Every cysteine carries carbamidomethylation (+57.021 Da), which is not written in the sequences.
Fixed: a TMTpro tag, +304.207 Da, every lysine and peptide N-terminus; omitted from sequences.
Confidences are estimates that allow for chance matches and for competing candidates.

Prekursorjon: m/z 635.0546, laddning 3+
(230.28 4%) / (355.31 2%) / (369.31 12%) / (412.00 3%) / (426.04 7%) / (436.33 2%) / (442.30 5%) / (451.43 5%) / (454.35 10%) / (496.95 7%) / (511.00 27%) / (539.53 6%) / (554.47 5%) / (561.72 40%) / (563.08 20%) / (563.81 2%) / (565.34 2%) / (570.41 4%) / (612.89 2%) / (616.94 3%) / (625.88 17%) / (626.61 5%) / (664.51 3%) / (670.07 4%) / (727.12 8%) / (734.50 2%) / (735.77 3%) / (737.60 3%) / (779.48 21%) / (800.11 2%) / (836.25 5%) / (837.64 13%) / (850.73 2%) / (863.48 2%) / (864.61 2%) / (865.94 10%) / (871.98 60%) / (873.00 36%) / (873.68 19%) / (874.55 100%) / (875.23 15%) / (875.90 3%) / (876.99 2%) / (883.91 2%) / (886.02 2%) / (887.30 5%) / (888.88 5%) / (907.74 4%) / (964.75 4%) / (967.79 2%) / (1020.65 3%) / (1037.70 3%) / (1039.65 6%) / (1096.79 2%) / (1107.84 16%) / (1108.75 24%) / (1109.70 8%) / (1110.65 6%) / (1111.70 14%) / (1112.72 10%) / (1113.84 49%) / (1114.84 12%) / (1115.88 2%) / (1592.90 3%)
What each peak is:
451.43,y1
442.30,y2++
563.08,y4++
670.07,y6++
734.50,y7++
436.33,b1
565.34,b2
664.51,b3
779.48,b4
454.35,b5++
1020.65,b6
511.00,b6++
727.12,b7++
1107.84,y4-NH3
Peptide matches:
1) MEVDQLKK, probability 90%
Calculated monoisotopic mass: 1902.1430 Da
Precursor mass error: -0.5 ppm
Explained intensity: 19%
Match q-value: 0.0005
Protein match: Guanine nucleotide-binding protein G(T) subunit gamma-T1 (Gngt1, Q61012)
Organism: Mus musculus
Measured neutral mass: 1902.142 Da
Order not shown by the fragments: none

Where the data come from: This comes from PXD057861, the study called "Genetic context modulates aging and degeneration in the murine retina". Taxon: Mus musculus. Experimental condition: material: retina; mixed conditions: nine mouse strains at 4, 12 and 18 months, both sexes, plus pooled carrier channel. Digestion of the proteins employed trypsin. Acquisition: CID on Orbitrap Eclipse. MS2 resolution: low (0.5 m/z tolerance).